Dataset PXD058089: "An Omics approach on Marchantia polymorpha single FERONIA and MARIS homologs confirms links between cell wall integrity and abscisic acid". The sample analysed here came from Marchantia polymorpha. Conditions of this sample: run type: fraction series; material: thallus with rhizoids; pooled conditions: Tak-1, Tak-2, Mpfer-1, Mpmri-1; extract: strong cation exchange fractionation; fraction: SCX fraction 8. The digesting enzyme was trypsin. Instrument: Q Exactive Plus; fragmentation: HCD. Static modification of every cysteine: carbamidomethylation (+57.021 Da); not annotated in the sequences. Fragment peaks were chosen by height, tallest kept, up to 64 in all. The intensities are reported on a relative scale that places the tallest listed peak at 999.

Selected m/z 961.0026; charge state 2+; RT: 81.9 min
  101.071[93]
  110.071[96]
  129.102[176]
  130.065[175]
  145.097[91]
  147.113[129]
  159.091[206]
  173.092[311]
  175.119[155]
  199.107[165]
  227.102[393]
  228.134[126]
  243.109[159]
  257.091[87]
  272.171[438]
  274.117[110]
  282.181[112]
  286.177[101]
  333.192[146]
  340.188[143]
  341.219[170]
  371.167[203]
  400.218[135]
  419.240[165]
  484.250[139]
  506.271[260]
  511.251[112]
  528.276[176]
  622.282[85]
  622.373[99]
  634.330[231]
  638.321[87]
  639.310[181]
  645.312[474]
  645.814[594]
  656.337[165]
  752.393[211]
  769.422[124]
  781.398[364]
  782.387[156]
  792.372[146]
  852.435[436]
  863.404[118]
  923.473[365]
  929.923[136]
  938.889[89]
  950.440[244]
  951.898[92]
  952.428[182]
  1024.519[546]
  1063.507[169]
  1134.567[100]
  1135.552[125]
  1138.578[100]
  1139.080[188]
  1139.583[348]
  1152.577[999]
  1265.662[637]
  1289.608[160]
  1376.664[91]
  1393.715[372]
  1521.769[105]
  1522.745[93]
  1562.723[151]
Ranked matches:
1. TALNQQIQTAAFQSFPR	secure
PTMs: none | Calculated monoisotopic mass: 1919.9854 Da | Error: +2.8 ppm | Matched intensity: 57% | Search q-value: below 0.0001 | From protein: Uncharacterized protein (Mp_4g13400, A0AAF6B9H9) | Organism: Marchantia polymorpha | Precursor neutral mass: 1919.991 Da | Order not fixed by the main ion series: T1-A2
Annotated peaks:
  101.071[93] <immonium Q>
  110.071[96] <?>
  129.102[176] <?>
  130.065[175] <?>
  145.097[91] <a2>
  147.113[129] <?>
  159.091[206] <?>
  173.092[311] <b2>
  175.119[155] <y1>
  199.107[165] <?>
  227.102[393] <?>
  228.134[126] <internal-LN>
  243.109[159] <internal-NQ>
  257.091[87] <?>
  272.171[438] <y2>
  274.117[110] <?>
  282.181[112] <?>
  286.177[101] <b3>
  333.192[146] <?>
  340.188[143] <?>
  341.219[170] <?>
  371.167[203] <internal-NQQ>
  400.218[135] <b4>
  419.240[165] <y3>
  484.250[139] <internal-LNQQ>
  506.271[260] <y4>
  511.251[112] <b5-17>
  528.276[176] <b5>
  622.282[85] <?>
  622.373[99] <?>
  634.330[231] <y5>
  638.321[87] <b6-18>
  639.310[181] <b6-17>
  645.312[474] <?>
  645.814[594] <?>
  656.337[165] <b6>
  752.393[211] <b7-17>
  769.422[124] <b7>
  781.398[364] <y6>
  782.387[156] <?>
  792.372[146] <?>
  852.435[436] <y7>
  863.404[118] <?>
  923.473[365] <y8>
  929.923[136] <?>
  938.889[89] <?>
  950.440[244] <?>
  951.898[92] <?>
  952.428[182] <?>
  1024.519[546] <y9>
  1063.507[169] <?>
  1134.567[100] <y10-18>
  1135.552[125] <y10-17>
  1138.578[100] <?>
  1139.080[188] <?>
  1139.583[348] <?>
  1152.577[999] <y10>
  1265.662[637] <y11>
  1289.608[160] <?>
  1376.664[91] <?>
  1393.715[372] <y12>
  1521.769[105] <y13>
  1522.745[93] <?>
  1562.723[151] <?>